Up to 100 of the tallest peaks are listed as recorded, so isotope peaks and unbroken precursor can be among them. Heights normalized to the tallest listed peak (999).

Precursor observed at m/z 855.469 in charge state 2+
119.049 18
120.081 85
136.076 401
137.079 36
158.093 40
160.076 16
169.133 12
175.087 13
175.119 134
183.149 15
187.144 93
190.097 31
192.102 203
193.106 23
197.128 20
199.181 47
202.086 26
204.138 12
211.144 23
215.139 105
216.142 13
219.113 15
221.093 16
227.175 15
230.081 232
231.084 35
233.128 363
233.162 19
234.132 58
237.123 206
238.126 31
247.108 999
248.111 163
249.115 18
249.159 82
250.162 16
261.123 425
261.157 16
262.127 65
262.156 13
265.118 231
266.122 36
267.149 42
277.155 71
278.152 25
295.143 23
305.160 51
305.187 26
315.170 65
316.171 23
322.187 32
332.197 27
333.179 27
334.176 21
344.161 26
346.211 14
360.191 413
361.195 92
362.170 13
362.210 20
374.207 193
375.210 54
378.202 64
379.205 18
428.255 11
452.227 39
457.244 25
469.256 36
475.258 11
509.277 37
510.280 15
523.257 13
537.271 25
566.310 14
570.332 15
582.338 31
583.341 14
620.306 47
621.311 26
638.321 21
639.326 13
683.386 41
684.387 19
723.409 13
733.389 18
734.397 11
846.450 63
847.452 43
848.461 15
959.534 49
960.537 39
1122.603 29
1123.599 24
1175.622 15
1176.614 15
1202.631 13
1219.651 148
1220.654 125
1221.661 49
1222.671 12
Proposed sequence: YTLLPYLYTLFFR
Est. probability: 99%
Could also be: none
Modifications: none | Molecular formula: C88H124N16O19 | Share of listed intensity explained: 83% | Backbone bonds with an ion: 11 of 12 | Protein match: Maltase-glucoamylase (MGAM, O43451) | Residues: 717-729 | Species: Homo sapiens | Measured neutral mass: 1708.923 Da
Annotation: imm F (120.081), imm Y (136.076), imm Y isotope (137.079), y1-NH3 (158.093), y1 (175.119), int. LP-CO (183.149), int. TL-CO (187.144), int. TL-H2O (197.128), int. LL-CO (199.181), int. LP (211.144), int. TL (215.139), int. TL isotope (216.142), int. LL (227.175), int. PY-CO (233.128), int. PY-CO isotope (234.132), a2 (237.123), a2 isotope (238.126), b2-H2O (247.108), b2-H2O isotope (248.111), b2-H2O 2nd isotope (249.115), int. YL-CO (249.159), int. YL-CO isotope (250.162), int. PY (261.123), int. PY isotope (262.127), b2 (265.118), b2 isotope (266.122), int. FF-CO (267.149), int. YL (277.155), int. FF (295.143), y2-NH3 (305.160), y2 (322.187), b3-H2O (360.191), b3-H2O isotope (361.195), int. TLF (362.210), int. LPY (374.207), int. LPY isotope (375.210), b3 (378.202), b3 isotope (379.205), y3-NH3 (452.227), y3 (469.256), int. TLFF (509.277), int. TLFF isotope (510.280), int. PYLY (537.271), b5-H2O (570.332), y4 (582.338), y4 isotope (583.341), int. PYLYT (638.321), int. PYLYT isotope (639.326), y5 (683.386), y5 isotope (684.387), y11++ (723.409), b6-H2O (733.389), b6-H2O isotope (734.397), y6 (846.450), y6 isotope (847.452), y6 2nd isotope (848.461), y7 (959.534), y7 isotope (960.537), y8 (1122.603), y8 isotope (1123.599), y9-NH3 (1202.631), y9 (1219.651), y9 isotope (1220.654), y9 2nd isotope (1221.661), y9 3rd isotope (1222.671)

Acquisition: The sample analysed here came from Homo sapiens. Sample conditions: material: urinary exosomes. Protein cleavage by trypsin. Fragment ions were generated by HCD.